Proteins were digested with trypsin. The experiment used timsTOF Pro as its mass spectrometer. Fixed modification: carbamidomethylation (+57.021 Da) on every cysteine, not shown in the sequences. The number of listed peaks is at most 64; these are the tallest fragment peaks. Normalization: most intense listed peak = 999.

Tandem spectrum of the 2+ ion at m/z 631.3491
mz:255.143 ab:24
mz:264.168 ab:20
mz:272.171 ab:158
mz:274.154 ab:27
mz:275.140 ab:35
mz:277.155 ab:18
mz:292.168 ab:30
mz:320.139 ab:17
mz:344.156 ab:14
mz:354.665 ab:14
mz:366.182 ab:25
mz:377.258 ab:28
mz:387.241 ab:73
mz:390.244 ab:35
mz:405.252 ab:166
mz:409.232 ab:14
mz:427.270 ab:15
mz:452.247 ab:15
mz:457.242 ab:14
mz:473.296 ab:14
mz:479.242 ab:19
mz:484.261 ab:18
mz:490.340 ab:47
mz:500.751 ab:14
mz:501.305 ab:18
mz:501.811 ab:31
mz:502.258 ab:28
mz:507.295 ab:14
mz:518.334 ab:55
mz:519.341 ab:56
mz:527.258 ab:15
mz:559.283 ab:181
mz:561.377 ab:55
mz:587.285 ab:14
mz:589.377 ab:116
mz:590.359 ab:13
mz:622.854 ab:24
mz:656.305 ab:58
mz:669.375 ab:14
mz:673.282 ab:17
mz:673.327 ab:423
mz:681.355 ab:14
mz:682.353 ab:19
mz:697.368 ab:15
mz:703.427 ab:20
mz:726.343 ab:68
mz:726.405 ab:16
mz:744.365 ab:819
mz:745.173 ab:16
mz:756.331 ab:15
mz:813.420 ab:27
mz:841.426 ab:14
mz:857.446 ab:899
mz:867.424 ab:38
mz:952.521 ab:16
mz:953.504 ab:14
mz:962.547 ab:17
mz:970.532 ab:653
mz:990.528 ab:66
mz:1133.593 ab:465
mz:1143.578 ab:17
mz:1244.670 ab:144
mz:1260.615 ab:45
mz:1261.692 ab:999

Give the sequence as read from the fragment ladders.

Precursor (2+) at m/z 631.3491: neutral mass 1260.684 Da.

Starting from water plus a proton (19.018), the y series reads from the C-terminus:
y2 272.171: +253.153 = maybe P + R; order not shown
y4 502.258: +230.087 = maybe E + T; order not shown
y5 559.283: +57.025 = G
y6 673.327: +114.044 = N
y7 744.365: +71.038 = A
y8 857.446: +113.081 = L/I
y9 970.532: +113.086 = L/I
y10 1133.593: +163.061 = Y
Step from the final y ion to the whole peptide (MH+): 128.10 = K

b series, N-terminal residue first, counted from a proton (1.007):
b2 292.168: +291.161 = maybe K + Y; order not shown
b3 405.252: +113.084 = L/I
b4 518.334: +113.082 = L/I
b5 589.377: +71.043 = A
b(n) 990.528: +401.151 = unidentified residues
From: last b ion; to: whole peptide (MH+ - H2O); difference: 253.15 = maybe P + R; order not shown

Partial sequence: KYLLANG[230.087 Da][253.153 Da]. L stands for leucine or isoleucine, which have the same mass.

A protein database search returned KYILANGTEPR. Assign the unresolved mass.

TE accounts for the 230.087 gap (calc. 230.090).
PR accounts for the 253.153 gap (calc. 253.154).
Peptide mass: 1260.683 Da (calculated).

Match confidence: confident, 99%
Marked peaks: precursor (1261.692), y(8) (857.446), y(7) (744.365), y(9) (970.532), y(10) (1133.593), y(6) (673.327), y(5) (559.283), b(3) (405.252), y(2) (272.171), b(5) (589.377), b(3)-H2O (387.241), y(7)-H2O (726.343), b(9) (990.528), y(6)-NH3 (656.305), a(5) (561.377), b(4) (518.334), a(4) (490.340), b(2)-NH3 (275.140), b(2) (292.168), a(3) (377.258), y(4) (502.258), b(2)-H2O (274.154), y(2)-NH3 (255.143), a(2) (264.168), b(4)-NH3 (501.305), int YI (277.155), y(9)-H2O (952.521), y(9)-NH3 (953.504), int ANGT (344.156)